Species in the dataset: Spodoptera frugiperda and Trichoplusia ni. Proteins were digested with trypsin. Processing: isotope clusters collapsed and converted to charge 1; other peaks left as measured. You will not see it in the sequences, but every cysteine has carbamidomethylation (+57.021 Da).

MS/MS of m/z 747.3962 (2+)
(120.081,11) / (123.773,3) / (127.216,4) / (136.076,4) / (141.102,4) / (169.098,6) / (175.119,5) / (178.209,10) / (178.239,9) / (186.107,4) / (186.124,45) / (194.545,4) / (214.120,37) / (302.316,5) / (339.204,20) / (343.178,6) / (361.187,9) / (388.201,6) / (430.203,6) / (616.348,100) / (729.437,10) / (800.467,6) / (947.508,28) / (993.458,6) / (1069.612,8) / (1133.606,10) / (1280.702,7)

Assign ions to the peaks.
616.348  y5
729.437  y6
800.467  y7
947.508  y8
1133.606  y10
214.120  b2
361.187  b3
388.201  y3-H2O
1069.612  y10-CH4SO
343.178  b3-H2O
430.203  b4-H2O
186.124  a2
339.204  int PLQ
120.081  imm(F)

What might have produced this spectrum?
NVFSVM[+15.9949]ALPLQMK, very likely, 90% or NVFSVMSLPLQMK, long shot, 5%
More than one peptide fits the precursor and some of the fragments.

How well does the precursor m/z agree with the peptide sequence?
Calculation gives m/z 747.3964, hence an error of -0.2 ppm.

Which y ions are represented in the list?
y5, y6, y7, y8 and y10.